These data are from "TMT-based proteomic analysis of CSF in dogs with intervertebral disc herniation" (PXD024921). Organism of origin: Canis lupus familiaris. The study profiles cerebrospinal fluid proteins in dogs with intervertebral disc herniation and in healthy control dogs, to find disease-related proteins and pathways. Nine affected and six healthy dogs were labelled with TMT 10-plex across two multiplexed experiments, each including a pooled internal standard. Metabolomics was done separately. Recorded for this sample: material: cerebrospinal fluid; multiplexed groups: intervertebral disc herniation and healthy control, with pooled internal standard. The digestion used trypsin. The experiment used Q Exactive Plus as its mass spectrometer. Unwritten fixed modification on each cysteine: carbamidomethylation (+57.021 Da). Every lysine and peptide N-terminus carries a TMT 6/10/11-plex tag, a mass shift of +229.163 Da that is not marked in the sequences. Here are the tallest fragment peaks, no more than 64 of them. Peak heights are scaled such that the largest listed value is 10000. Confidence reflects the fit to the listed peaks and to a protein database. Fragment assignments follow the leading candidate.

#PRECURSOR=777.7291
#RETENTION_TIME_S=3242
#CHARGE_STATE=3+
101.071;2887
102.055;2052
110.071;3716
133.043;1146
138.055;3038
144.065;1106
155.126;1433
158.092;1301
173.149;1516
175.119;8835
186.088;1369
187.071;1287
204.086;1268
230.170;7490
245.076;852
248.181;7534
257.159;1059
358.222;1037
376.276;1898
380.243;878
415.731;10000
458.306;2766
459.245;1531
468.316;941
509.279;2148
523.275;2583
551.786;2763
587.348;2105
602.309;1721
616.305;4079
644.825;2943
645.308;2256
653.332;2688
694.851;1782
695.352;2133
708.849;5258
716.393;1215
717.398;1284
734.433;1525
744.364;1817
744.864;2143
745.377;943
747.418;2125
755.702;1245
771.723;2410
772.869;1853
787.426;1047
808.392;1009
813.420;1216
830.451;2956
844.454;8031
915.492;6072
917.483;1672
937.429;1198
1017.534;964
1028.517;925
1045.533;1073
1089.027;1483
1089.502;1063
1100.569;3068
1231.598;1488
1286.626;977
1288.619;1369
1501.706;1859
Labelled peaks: y1 = 175.119, y4 = 458.306, y5 = 587.348, y6 = 716.393, y7 = 787.426, y8 = 844.454, y9 = 915.492, y11 = 1100.569, y13 = 1286.626, y15 = 1501.706, b4²⁺ = 358.222, b5 = 830.451, b5²⁺ = 415.731, b6 = 917.483, b6²⁺ = 459.245, b7 = 1045.533, b7²⁺ = 523.275, b8²⁺ = 551.786, b9 = 1231.598, b9²⁺ = 616.305, b10 = 1288.619, b10²⁺ = 644.825, b11²⁺ = 708.849, b12²⁺ = 744.364, b13²⁺ = 772.869, b14²⁺ = 808.392, b16²⁺ = 937.429, y1-NH3 = 158.092, y2-NH3 = 257.159, b2-NH3 = 468.316, b5-NH3 = 813.420, b7-NH3 = 1028.517, parent-H2O³⁺ = 771.723, internal QG = 186.088, internal GE = 187.071, internal ED = 245.076, Q immonium = 101.071, E immonium = 102.055, whole tag = 230.170, b12²⁺+i = 744.864
First choice: RVTEDSQGEGQAGAEELAVR
How sure: 0.99
Modifications: only the fixed ones
Molecular formula: C92[13C]4H160N29[15N]O37
Calculated mass: 2330.1665 Da
Matched intensity: 69%
Backbone bonds with an ion: 14 of 19